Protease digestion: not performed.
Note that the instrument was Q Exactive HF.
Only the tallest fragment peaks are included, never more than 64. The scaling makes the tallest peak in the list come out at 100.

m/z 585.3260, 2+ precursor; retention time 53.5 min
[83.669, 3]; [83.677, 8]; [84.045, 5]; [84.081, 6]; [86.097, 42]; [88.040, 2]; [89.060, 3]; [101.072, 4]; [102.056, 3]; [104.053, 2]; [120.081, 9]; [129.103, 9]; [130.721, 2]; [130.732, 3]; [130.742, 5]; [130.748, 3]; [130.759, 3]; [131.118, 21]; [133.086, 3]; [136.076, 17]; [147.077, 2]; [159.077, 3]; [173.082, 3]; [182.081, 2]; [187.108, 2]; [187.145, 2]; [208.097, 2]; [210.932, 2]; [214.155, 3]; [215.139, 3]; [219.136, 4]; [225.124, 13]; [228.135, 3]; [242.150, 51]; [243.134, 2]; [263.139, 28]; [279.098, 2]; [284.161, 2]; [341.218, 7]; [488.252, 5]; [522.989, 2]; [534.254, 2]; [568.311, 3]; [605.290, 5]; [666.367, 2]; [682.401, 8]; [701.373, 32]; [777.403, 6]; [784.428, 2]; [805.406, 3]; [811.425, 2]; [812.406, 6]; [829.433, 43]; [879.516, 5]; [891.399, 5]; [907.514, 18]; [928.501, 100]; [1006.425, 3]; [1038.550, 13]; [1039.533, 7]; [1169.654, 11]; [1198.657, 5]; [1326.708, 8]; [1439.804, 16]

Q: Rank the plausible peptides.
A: LQVQGRPGAPF - firm, 99%

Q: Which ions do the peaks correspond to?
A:
263.139	y2
488.252	y5
701.373	y7
829.433	y8
928.501	y9
242.150	b2
341.218	b3
682.401	b6
907.514	b9
812.406	y8-NH3
1039.533	y10-NH3
225.124	b2-NH3
214.155	a2
879.516	a9
228.135	int(QV)
84.045	immonium Q-NH3
86.097	immonium L/I
101.072	immonium Q
120.081	immonium F

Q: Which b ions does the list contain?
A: b2, b3, b6 and b9.

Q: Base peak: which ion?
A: The ion y9 accounts for m/z 928.501: the last 9 residues (VQGRPGAPF), charge 1+.